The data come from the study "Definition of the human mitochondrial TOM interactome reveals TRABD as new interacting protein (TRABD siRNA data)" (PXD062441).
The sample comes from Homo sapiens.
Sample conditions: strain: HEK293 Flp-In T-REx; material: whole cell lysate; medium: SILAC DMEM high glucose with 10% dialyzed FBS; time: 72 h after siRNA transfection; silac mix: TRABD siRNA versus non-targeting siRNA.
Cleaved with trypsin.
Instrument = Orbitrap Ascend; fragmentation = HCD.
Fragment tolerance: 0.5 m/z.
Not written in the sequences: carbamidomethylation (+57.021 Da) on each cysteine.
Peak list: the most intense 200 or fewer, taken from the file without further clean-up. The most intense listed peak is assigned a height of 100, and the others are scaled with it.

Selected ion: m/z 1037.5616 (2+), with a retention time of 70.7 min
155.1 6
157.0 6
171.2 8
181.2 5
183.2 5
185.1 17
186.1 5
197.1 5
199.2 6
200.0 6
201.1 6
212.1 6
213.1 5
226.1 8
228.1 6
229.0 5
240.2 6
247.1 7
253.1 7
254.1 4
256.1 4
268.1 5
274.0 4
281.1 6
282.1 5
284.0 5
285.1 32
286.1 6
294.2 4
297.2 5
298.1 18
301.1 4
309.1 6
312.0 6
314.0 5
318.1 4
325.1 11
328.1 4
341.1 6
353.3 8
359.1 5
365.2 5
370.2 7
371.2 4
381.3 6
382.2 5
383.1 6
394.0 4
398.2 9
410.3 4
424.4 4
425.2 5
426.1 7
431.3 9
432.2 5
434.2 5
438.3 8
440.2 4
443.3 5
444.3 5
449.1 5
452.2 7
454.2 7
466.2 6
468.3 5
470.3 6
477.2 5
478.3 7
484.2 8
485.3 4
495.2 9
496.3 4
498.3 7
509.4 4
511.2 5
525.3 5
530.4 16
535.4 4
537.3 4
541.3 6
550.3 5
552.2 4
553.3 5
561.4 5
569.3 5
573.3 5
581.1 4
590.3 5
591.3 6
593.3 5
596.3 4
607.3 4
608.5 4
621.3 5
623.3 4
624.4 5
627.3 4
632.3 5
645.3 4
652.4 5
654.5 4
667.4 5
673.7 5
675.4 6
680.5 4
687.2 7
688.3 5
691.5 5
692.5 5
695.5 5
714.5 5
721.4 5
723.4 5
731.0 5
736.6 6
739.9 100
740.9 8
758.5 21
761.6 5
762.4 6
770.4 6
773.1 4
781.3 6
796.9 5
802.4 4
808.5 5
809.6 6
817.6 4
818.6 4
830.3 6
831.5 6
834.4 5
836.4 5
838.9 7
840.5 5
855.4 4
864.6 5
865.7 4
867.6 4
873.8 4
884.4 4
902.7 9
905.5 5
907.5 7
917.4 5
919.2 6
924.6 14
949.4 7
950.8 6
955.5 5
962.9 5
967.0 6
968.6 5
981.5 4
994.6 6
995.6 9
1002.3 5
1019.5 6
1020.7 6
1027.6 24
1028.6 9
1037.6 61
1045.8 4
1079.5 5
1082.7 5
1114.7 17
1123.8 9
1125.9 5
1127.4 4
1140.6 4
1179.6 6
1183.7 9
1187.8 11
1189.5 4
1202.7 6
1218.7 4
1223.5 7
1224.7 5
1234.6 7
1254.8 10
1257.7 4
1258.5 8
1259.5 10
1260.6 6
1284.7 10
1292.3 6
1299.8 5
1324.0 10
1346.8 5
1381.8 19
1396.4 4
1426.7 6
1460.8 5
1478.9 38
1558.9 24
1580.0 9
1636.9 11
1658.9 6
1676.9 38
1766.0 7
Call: GINLPTPPGLSPGDLDVFVR[Label:13C(6)15N(4)]
ID confidence: firm
Mods: a heavy SILAC label on R20 | Chemical formula: C88[13C]6H150N20[15N]4O28 | Calculated mass: 2073.1134 Da | Error: -2.3 ppm | Bonds covered: 14 of 19 | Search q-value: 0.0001 | Protein: Coiled-coil and C2 domain-containing protein 1A (CC2D1A, Q6P1N0) | Residues: 664-683 | Species: Homo sapiens | Order not shown by the fragments: G1-I2, G9-L10, P12-D14, F18-V19
Annotation: y14(2+) at 739.9 | y14 at 1478.9 | y16 at 1676.9 | b3 at 285.1 | y9 at 1027.6 | y6 at 758.5 | y13 at 1381.8 | y10 at 1114.7 | y1 at 185.1 | y4 at 530.4 | y12 at 1284.7 | b5 at 495.2 | y15 at 1580.0 | b13-18 at 1183.7 | y3 at 431.3 | b4 at 398.2 | b2 at 171.2 | b5-17 at 478.3 | b4-17 at 381.3 | y16-18 at 1658.9 | b7-18 at 675.4 | b3-17 at 268.1 | y14-18 at 1460.8 | b6 at 596.3 | y5-18 at 627.3 | y5 at 645.3 | b5 M+1 at 496.3